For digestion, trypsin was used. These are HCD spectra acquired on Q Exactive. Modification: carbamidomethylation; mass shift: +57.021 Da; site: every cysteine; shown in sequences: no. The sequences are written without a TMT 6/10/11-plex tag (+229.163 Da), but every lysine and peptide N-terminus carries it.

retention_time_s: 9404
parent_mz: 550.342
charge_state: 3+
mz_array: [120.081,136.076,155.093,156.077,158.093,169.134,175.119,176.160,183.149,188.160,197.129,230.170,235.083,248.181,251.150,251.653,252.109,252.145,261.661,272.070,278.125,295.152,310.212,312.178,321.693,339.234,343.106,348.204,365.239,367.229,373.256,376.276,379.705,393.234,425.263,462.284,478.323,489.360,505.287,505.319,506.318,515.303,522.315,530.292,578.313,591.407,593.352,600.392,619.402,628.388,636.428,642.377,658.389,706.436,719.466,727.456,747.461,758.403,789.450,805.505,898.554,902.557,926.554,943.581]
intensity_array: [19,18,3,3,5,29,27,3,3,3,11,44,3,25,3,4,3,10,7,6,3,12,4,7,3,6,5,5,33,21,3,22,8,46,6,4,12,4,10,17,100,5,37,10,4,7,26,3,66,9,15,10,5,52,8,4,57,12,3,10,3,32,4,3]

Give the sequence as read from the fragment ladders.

Neutral precursor mass: 1648.004 Da, from m/z 550.342 at charge 3+.

y-ion series, C-terminus onward, starting at 19.018 (water plus a proton):
y1 175.119: +156.101 = R
y2 312.178: +137.059 = H
y3 425.263: +113.085 = L/I
y4 522.315: +97.052 = P
y5 593.352: +71.037 = A
y6 706.436: +113.084 = L/I
y7 805.505: +99.069 = V
y8 902.557: +97.052 = P
Interval from the last y ion to the full peptide (MH+): 746.45 = a gap, perhaps C(+57.02) + K(+229.16), after taking off the terminal +229.16

Start at 1.007 (a proton) and follow the b series from the N-terminus:
b1 393.234: +392.227 = Y with the terminal +229.16
b2 506.318: +113.084 = L/I
b3 619.402: +113.084 = L/I
b4 747.461: +128.059 = Q
b6 943.581: +196.120 = a gap, perhaps P + V

The peptide matched here is YLLQPVLAPLHR; its mass is calculated as 1648.003 Da. Note that the steps do not separate L from I.

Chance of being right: 99%
Marked peaks:
mz,ion
506.318,b(2)+
619.402,b(3)+
747.461,b(4)+
706.436,y(6)+
393.234,b(1)+
230.170,whole tag
522.315,y(4)+
365.239,a(1)+
902.557,y(8)+
169.134,internal PV-CO
175.119,y(1)+
593.352,y(5)+
136.076,immonium Y
295.152,y(2)-NH3+
478.323,a(2)+
197.129,internal PV
505.287,y(4)-NH3+
805.505,y(7)+
719.466,a(4)+
312.178,y(2)+
261.661,y(4)++
591.407,a(3)+
425.263,y(3)+
158.093,y(1)-NH3+
348.204,internal PLH
310.212,internal PVL
926.554,b(6)-NH3+
251.150,internal LH
943.581,b(6)+